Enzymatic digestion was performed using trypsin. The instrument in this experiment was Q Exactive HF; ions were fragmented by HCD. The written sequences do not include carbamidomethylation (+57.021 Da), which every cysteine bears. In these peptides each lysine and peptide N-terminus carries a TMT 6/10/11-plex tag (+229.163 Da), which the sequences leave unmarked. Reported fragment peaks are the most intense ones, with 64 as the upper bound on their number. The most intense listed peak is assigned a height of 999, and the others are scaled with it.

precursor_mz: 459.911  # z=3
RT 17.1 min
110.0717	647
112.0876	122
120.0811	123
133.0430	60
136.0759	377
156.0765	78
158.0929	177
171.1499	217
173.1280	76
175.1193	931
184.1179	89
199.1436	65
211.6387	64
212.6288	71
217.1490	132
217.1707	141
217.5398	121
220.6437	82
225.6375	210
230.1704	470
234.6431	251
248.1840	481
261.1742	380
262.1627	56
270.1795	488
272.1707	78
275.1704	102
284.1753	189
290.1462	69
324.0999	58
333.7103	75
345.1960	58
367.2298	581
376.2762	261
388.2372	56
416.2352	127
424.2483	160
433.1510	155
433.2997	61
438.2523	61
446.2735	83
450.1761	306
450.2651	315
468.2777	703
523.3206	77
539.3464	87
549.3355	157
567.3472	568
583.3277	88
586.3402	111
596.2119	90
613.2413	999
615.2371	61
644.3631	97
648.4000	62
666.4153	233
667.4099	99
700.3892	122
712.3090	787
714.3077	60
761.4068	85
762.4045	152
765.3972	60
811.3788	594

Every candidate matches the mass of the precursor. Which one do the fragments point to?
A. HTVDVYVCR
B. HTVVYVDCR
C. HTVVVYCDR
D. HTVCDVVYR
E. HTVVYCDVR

C
Matched b and y fragment ions: 8 for A, 12 for B, 14 for C, 8 for D and 11 for E.

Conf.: firm
Ion assignments: y1 (175.1193) | y2 (290.1462) | y3 (450.1761) | y4 (613.2413) | y5 (712.3090) | y6 (811.3788) | b1 (367.2298) | b1^2 (184.1179) | b2 (468.2777) | b2^2 (234.6431) | b3 (567.3472) | b3^2 (284.1753) | b4 (666.4153) | b4^2 (333.7103) | y1-NH3 (158.0929) | y3-NH3 (433.1510) | y4-NH3 (596.2119) | b2-H2O (450.2651) | b2-H2O^2 (225.6375) | b3-H2O (549.3355) | b3-H2O^2 (275.1704) | b4-H2O (648.4000) | a3 (539.3464) | int. VV-CO (171.1499) | int. VV (199.1436) | int. YC (324.0999) | H immonium (110.0717) | R-NH3 immonium (112.0876) | C(cam) immonium (133.0430) | Y immonium (136.0759) | intact tag (230.1704)